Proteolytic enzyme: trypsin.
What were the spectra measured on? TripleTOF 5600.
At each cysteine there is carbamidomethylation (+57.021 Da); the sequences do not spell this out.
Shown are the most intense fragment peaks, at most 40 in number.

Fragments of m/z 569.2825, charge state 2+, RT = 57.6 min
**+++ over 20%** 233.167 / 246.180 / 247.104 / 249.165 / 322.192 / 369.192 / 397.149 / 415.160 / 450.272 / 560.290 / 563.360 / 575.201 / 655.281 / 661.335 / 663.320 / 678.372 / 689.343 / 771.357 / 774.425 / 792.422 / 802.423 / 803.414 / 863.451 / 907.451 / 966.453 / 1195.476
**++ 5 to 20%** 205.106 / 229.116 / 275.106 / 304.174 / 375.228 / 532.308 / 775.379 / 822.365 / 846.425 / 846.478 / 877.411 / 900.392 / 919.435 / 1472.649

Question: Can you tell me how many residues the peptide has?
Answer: Length: 10 residues.

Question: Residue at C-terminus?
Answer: That is lysine (K).

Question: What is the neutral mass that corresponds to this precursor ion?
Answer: 1136.550 Da, where the mass equals 2 times (m/z − 1.00728).

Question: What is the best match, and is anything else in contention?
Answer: [Gln->pyro-Glu]-QYANDIGFVK
ID confidence: high
Competing matches: none

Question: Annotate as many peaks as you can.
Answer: 246.180 y(2)+; 450.272 y(4)+; 563.360 y(5)+; 678.372 y(6)+; 792.422 y(7)+; 863.451 y(8)+; 275.106 b(2)+; 575.201 b(5)+; 774.425 y(7)-H2O+; 846.425 y(8)-NH3+; 247.104 a(2)+

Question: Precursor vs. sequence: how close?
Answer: The calculated value is m/z 569.2824, and the resulting error is +0.2 ppm.